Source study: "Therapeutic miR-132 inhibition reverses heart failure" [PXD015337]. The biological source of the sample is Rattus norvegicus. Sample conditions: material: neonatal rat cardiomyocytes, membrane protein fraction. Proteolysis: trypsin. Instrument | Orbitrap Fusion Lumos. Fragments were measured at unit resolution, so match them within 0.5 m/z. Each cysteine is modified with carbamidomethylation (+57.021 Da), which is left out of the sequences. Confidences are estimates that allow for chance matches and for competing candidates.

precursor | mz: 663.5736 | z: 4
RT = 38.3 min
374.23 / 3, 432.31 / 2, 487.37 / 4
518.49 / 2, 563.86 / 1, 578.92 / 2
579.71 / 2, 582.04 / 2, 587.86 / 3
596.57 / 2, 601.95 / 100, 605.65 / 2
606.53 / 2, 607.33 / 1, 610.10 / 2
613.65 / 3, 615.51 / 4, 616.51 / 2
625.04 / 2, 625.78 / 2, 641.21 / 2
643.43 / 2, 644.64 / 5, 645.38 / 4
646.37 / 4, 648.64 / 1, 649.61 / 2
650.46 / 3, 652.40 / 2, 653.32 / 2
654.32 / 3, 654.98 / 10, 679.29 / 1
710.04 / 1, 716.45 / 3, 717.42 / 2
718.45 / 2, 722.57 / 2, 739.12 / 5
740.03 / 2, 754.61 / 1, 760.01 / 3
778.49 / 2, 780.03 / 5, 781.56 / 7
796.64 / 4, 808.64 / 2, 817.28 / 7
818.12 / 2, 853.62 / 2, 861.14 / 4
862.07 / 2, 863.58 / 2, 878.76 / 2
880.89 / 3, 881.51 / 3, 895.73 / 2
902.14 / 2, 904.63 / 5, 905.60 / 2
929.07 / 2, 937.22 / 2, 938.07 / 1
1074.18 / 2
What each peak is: 374.23 [y3] | 487.37 [y4] | 615.51 [y5] | 739.12 [y12^2] | 796.64 [y13^2] | 861.14 [y14^2] | 904.63 [y15^2] | 808.64 [b14^2] | 937.22 [b16^2] | 616.51 [y5+i]
Potential peptides:
1. QDKPINFSEDTRPSPCYQLAQR picked at isotope +1 [fairly confident, 90%]
Intensity explained: 13%
Observed mass: 2650.265 Da (M+1 peak)
Residues whose order the peaks leave open: Q1-F7, T11-S14, P15-C16, A20-R22